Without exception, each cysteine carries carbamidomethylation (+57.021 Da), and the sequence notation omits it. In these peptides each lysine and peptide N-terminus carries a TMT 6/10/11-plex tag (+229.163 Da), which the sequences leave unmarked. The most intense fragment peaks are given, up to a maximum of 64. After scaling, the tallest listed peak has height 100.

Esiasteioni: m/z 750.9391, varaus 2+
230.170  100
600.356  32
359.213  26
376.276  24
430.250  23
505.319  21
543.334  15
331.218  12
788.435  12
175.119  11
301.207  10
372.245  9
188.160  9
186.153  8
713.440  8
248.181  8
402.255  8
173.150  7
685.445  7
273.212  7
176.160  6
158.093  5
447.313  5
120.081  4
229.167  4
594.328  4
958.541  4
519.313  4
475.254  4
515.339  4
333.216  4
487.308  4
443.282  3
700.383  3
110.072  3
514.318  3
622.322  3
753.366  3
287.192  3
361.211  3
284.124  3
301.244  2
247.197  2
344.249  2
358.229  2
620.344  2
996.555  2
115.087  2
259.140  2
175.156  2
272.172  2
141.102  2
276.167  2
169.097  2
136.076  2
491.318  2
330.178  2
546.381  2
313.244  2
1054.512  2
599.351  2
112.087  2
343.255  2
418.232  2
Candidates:
* EALGLPADEK (confidence 0.99)
Modified residues: only the fixed ones
Formula: C61[13C]8H115N13[15N]2O21
Monoisotopic mass: 1499.8601 Da
Error: +2.4 ppm
Bonds covered: 8 of 9
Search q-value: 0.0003
From protein: Transketolase (EMIHUDRAFT_437959, R1DMT8)
Residues: 316-325
Taxon: Emiliania huxleyi
Observed mass: 1499.864 Da
Ion assignments: 376.276 (y1 +K), 505.319 (y2 +E), 620.344 (y3 +D), 788.435 (y5 +PA), 958.541 (y7 +GL), 359.213 (b1 +E), 430.250 (b2 +A), 543.334 (b3 +L), 600.356 (b4 +G), 713.440 (b5 +L), 996.555 (b8 +PAD), 487.308 (y2-H2O), 331.218 (a1), 402.255 (a2), 515.339 (a3), 685.445 (a5), 141.102 (int(PA-CO)), 169.097 (int(PA)), 284.124 (int(PAD)), 230.170 (cleaved tag)

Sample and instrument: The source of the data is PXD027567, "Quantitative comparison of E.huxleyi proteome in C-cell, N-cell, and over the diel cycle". The sample material stems from Emiliania huxleyi. Peptides were produced with trypsin as the protease. MS/MS on Q Exactive HF, fragmentation by HCD.